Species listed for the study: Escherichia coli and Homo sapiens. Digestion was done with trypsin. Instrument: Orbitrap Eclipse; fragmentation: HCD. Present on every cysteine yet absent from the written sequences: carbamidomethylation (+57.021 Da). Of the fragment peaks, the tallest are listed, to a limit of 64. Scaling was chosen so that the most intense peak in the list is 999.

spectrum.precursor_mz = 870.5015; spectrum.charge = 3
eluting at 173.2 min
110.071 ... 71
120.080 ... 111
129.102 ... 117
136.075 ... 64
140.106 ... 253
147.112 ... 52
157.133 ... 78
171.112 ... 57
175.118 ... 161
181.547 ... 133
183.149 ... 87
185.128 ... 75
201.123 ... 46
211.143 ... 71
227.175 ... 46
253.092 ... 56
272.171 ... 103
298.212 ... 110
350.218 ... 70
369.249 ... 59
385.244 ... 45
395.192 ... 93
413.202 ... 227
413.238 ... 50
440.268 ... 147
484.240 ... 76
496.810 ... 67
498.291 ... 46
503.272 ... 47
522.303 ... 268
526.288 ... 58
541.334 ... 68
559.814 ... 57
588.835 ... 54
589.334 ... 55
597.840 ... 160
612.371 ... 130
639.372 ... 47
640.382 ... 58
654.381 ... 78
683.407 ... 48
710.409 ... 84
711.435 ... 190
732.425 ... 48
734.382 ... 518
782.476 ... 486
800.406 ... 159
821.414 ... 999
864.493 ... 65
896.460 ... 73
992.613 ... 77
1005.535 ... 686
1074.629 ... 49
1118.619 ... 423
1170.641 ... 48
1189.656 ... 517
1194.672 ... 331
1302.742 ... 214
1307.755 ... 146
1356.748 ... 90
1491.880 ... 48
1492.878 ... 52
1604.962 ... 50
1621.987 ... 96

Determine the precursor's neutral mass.
Mass (neutral) 2608.483 Da, computed as (m/z − 1.00728) × 3.

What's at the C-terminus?
R (arginine).

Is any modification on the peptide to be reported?
Yes, record propionylation on K17.

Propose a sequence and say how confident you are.
VAAKLEVAPISDIIAIK(+56.03)SPDTFVR
Confidence: good, 90%
Next best: none

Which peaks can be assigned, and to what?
{"imm(F)": 120.080, "int IA-CO": 157.133, "b(2)": 171.112, "y(1)": 175.118, "int PI-CO": 183.149, "int IA": 185.128, "int IS": 201.123, "int PI": 211.143, "int II": 227.175, "int IK(+56.03)": 298.212, "int AIK(+56.03)": 369.249, "int IK(+56.03)S": 385.244, "int PISD": 413.202, "int LEVA": 413.238, "b(9)++": 440.268, "int K(+56.03)SPD": 484.240, "b(10)++": 496.810, "y(8)++": 503.272, "y(4)": 522.303, "int PISDI": 526.288, "y(9)++": 559.814, "b(12)-H2O++": 588.835, "b(12)-H2O++ iso1": 589.334, "b(12)++": 597.840, "b(6)": 612.371, "int PISDII": 639.372, "b(13)++": 654.381, "b(7)": 711.435, "y(6)": 734.382, "b(8)": 782.476, "y(7)": 821.414, "parent-H2O+++": 864.493, "b(10)": 992.613, "y(8)": 1005.535, "y(9)": 1118.619, "y(10)": 1189.656, "b(12)": 1194.672, "y(11)": 1302.742, "b(13)": 1307.755, "b(15)": 1491.880, "b(15) iso1": 1492.878, "b(16)": 1604.962}

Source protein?
Electron transfer flavoprotein subunit alpha, mitochondrial (ETFA, P13804, Homo sapiens), residues 123 to 146.

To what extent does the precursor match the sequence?
Calculated m/z 870.5019 implies an error of -0.5 ppm.